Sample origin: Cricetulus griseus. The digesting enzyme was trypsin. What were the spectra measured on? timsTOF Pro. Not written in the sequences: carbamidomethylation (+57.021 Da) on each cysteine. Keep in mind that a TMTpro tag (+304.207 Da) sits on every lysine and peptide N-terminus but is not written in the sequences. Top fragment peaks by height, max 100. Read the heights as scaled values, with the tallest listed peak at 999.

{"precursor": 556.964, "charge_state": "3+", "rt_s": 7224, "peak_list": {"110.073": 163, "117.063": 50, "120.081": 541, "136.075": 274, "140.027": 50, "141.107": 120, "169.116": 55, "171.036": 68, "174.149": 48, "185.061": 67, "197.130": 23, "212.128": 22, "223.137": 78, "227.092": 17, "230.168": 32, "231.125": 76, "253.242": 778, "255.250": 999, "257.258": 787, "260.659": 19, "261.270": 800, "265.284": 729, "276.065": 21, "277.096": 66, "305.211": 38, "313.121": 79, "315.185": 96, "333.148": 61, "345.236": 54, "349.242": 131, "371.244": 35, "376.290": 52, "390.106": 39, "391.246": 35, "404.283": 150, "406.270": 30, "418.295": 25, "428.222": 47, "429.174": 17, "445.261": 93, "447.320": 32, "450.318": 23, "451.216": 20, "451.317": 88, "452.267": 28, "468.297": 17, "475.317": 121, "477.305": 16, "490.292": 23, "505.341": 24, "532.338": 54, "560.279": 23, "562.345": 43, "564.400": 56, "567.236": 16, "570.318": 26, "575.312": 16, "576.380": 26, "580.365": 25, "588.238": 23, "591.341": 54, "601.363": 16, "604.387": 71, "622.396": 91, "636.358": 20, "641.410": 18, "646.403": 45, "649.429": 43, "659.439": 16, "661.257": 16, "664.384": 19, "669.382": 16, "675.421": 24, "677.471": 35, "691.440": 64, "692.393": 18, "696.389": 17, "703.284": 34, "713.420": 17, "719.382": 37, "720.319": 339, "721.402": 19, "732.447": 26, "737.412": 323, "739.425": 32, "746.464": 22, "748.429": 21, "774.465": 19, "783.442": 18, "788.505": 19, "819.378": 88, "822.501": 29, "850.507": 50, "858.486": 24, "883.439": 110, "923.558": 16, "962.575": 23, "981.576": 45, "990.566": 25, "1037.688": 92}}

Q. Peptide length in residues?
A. Residues: 12.

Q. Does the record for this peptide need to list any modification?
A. No, none.

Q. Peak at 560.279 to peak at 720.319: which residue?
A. The residue mass of cysteine (C) with carbamidomethylation is 160.031, which matches the gap of 160.040.

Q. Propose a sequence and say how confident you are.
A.
#1 VAFDIVCDNVGR	confident, 99%

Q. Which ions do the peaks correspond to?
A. Imm-F 120.081 | y6 720.319 | b4 737.412 | b1 404.283 | b2 475.317 | b3 622.396 | y7 819.378 | b3-H2O 604.387 | a1 376.290 | b5 850.507 | y4-NH3 428.222 | int CDN 390.106 | y6-NH3 703.284 | a2 447.320 | a5 822.501 | y5 560.279

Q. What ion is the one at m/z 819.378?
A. m/z 819.378 corresponds to y7, i.e. the last 7 residues (VCDNVGR), charge 1+.

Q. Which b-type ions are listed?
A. b1, b2, b3, b4 and b5.

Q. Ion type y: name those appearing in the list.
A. y5, y6 and y7.